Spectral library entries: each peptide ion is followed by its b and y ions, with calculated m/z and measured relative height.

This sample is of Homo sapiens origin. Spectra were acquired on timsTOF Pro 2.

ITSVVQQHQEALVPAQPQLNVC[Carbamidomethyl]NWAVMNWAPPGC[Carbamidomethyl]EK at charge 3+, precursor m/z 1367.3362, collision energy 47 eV
590.260 34 y5
611.315 47 b11 2+
687.313 69 y6
717.391 67 b13 2+
756.425 39 b7
758.350 37 y7
893.484 31 b8
944.429 45 y8
978.021 100 b18 2+
1058.472 30 y9
1141.119 30 b21 2+
1186.043 50 y20 2+
1221.134 50 b22 2+
1221.622 32 b11
1278.155 63 b23 2+
1288.581 41 y11
1334.117 85 y23 2+
1433.775 45 b13
1521.768 53 b27 2+
1659.741 54 y14

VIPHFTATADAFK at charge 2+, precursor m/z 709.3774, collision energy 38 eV
294.181 43 y2
365.218 68 y3
447.271 100 b4
652.330 28 y6
695.388 63 b6
723.367 48 y7
824.415 35 y8
971.483 35 y9
1053.536 25 b10
1108.542 18 y10
1205.595 28 y11

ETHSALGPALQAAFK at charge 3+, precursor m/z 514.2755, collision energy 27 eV
436.255 99 y4
451.758 100 y9 2+
455.188 73 b4
526.226 40 b5
564.314 59 y5
639.310 81 b6
677.398 75 y6
696.331 23 b7
748.435 40 y7
845.488 57 y8
864.421 44 b9
902.509 85 y9

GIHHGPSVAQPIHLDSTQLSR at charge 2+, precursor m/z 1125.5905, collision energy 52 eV
445.231 34 b4
502.252 89 b5
604.341 72 y5
691.373 43 y6
785.405 98 b8
806.400 56 y7
984.501 100 b10
1194.638 64 b12
1559.808 22 b15

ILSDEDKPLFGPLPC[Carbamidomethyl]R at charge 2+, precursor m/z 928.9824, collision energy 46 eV
432.202 46 y3
558.277 34 b5
673.304 26 b6
699.361 38 y6
801.399 12 b7
846.429 100 y7
898.452 38 b8
959.513 57 y8
1056.566 52 y9
1215.626 27 b11
1428.730 45 y12

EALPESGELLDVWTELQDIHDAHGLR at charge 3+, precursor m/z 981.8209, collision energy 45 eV
288.203 50 y2
314.171 82 b3
345.224 21 y3
403.207 5 y7 2+
482.283 56 y4
540.266 37 b5
553.320 43 y5
627.298 49 b6
637.834 100 y11 2+
684.320 83 b7
702.355 5 y12 2+
805.406 40 y7
845.918 51 y14 2+
918.490 46 y8
952.966 98 y16 2+
1009.508 52 y17 2+
1033.517 56 y9
1130.572 64 y19 2+
1138.558 42 b20 2+
1159.082 57 y20 2+
1161.576 36 y10
1202.598 30 y21 2+
1274.660 40 y11
1315.646 66 y23 2+

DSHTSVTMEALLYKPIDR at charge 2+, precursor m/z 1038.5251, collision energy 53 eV
340.125 73 b3
441.173 69 b4
500.283 75 y4
528.205 35 b5
627.273 62 b6
628.378 100 y5
728.321 41 b7
791.441 31 y6
904.525 31 y7
988.404 20 b9
1017.609 27 y8
1059.441 39 b10
1088.646 33 y9
1172.525 26 b11
1217.689 30 y10
1285.609 25 b12
1348.729 31 y11
1449.777 44 y12
1548.845 25 y13